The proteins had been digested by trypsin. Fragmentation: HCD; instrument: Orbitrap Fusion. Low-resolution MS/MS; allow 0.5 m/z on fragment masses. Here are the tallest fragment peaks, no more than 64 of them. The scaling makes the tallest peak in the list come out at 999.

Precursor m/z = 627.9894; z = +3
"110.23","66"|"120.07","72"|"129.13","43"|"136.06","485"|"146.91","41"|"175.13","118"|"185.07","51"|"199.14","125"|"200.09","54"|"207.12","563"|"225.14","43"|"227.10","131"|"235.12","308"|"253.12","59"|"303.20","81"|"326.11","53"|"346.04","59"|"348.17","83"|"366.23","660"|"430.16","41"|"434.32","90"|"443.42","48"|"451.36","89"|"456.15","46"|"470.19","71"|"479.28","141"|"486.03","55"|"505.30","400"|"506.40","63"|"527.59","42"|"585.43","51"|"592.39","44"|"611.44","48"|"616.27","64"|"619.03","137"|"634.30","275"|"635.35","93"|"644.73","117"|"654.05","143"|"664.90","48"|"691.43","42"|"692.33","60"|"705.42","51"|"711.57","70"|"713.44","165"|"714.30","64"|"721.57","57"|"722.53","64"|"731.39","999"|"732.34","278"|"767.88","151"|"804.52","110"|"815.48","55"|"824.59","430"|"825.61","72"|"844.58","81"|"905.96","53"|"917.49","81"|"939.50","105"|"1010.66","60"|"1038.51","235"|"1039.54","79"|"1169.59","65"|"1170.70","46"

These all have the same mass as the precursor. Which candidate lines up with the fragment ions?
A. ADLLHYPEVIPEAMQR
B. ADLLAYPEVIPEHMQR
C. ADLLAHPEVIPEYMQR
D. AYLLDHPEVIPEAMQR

Answer: D
How many b and y ions does each candidate match? 16 for A, 6 for B, 4 for C and 22 for D.

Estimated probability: 99%
Fragment ions:
175.13 y1
303.20 y2
434.32 y3
505.30 y4
253.12 y4^2+
634.30 y5
731.39 y6
366.23 y6^2+
844.58 y7
1169.59 y10
585.43 y10^2+
654.05 y11^2+
711.57 y12^2+
767.88 y13^2+
824.59 y14^2+
905.96 y15^2+
235.12 b2
348.17 b3
713.44 b6
939.50 b8
470.19 b8^2+
1038.51 b9
616.27 y5-18
815.48 y14-18^2+
207.12 a2
110.23 H immonium
136.06 Y immonium
506.40 y4 13C
635.35 y5 13C
732.34 y6 13C
1039.54 b9 13C
1170.70 y10 13C